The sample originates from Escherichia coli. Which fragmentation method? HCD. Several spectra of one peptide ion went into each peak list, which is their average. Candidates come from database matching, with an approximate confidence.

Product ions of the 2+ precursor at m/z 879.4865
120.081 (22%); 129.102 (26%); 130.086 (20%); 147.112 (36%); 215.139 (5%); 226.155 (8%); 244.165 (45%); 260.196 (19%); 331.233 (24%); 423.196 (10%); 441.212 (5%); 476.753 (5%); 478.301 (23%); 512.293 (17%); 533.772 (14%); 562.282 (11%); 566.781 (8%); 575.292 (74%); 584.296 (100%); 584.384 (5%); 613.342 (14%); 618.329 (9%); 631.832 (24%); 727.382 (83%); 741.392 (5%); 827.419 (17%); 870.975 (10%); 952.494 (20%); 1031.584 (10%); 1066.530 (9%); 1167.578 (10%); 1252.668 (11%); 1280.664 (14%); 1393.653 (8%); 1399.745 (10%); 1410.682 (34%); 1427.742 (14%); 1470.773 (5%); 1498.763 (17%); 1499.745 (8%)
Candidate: [+57.0215]-RQAVTNPQNTLFAIK - 0.99
Chemical formula: C77H128N24O23 | From protein: Chaperone protein DnaK (dnaK, P0A6Y8) | Location: 56-70 | Order not fixed by the main ion series: R1-V4, P7-Q8
Peak annotations:
120.081 (22%) (immonium F); 129.102 (26%) (y1-H2O+); 130.086 (20%) (y1-NH3+); 147.112 (36%) (y1+); 215.139 (5%) (int TL); 226.155 (8%) (?); 244.165 (45%) (?); 260.196 (19%) (y2+); 331.233 (24%) (y3+); 423.196 (10%) (?); 441.212 (5%) (int TNPQ); 476.753 (5%) (b8++); 478.301 (23%) (y4+); 512.293 (17%) (b4+); 533.772 (14%) (b9++); 562.282 (11%) (?); 566.781 (8%) (?); 575.292 (74%) (b10-H2O++); 584.296 (100%) (b10++); 584.384 (5%) (?); 613.342 (14%) (b5+); 618.329 (9%) (?); 631.832 (24%) (b11-H2O++); 727.382 (83%) (b6+); 741.392 (5%) (?); 827.419 (17%) (?); 870.975 (10%) (prec-NH3++); 952.494 (20%) (b8+); 1031.584 (10%) (y9+); 1066.530 (9%) (b9+); 1167.578 (10%) (b10+); 1252.668 (11%) (a11+); 1280.664 (14%) (b11+); 1393.653 (8%) (?); 1399.745 (10%) (y13-NH3+); 1410.682 (34%) (?); 1427.742 (14%) (b12+); 1470.773 (5%) (a13+); 1498.763 (17%) (b13+); 1499.745 (8%) (b13+ M+1)